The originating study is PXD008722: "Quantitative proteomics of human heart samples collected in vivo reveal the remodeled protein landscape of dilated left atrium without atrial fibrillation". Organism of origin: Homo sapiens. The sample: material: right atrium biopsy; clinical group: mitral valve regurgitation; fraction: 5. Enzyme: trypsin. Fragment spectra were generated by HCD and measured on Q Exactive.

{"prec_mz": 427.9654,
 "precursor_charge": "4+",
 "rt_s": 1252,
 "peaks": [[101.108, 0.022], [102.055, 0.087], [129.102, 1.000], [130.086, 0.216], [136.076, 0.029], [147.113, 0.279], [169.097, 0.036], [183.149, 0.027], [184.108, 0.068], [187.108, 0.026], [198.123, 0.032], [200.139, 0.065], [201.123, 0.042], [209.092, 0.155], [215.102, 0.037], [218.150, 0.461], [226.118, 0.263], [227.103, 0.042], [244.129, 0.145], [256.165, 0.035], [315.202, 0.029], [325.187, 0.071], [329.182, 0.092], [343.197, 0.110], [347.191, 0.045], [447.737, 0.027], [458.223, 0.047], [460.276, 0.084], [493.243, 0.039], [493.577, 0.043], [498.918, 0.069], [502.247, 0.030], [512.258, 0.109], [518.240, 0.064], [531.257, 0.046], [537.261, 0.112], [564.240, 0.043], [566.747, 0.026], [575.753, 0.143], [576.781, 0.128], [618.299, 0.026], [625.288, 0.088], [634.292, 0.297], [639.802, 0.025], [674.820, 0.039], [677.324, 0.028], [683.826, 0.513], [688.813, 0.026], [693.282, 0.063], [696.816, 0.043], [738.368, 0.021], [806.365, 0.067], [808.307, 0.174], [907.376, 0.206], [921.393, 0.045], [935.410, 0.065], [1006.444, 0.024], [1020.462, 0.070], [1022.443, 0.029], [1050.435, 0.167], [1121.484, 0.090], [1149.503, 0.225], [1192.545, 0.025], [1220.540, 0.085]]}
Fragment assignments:
* 101.108 = K immonium
* 102.055 = E immonium
* 129.102 = y1-H2O
* 130.086 = y1-NH3
* 136.076 = Y immonium
* 147.113 = y1
* 187.108 = a2
* 200.139 = y2-H2O
* 201.123 = y2-NH3
* 215.102 = b2
* 218.150 = y2
* 244.129 = internal DK
* 315.202 = a3
* 325.187 = b3-H2O
* 329.182 = y3-H2O
* 343.197 = b3
* 347.191 = y3
* 447.737 = y7²⁺
* 458.223 = internal DKVD
* 460.276 = y4
* 498.918 = y12³⁺
* 512.258 = y8²⁺
* 537.261 = y13³⁺
* 564.240 = internal ERYD
* 576.781 = y9²⁺
* 625.288 = b10²⁺
* 634.292 = y10²⁺
* 674.820 = y11-H2O²⁺
* 683.826 = y11²⁺
* 738.368 = y6
First choice: VDKVDEERYDIEAK, 99%
Modified residues: none
Formula: C73H117N19O28
Monoisotopic mass: 1707.8315 Da
Mass error: +0.6 ppm
Cleavages seen: 12 of 13
Protein match: Troponin I, cardiac muscle (TNNI3, P19429)
Residues: 104-117
Order not fixed by the main ion series: Y9-D10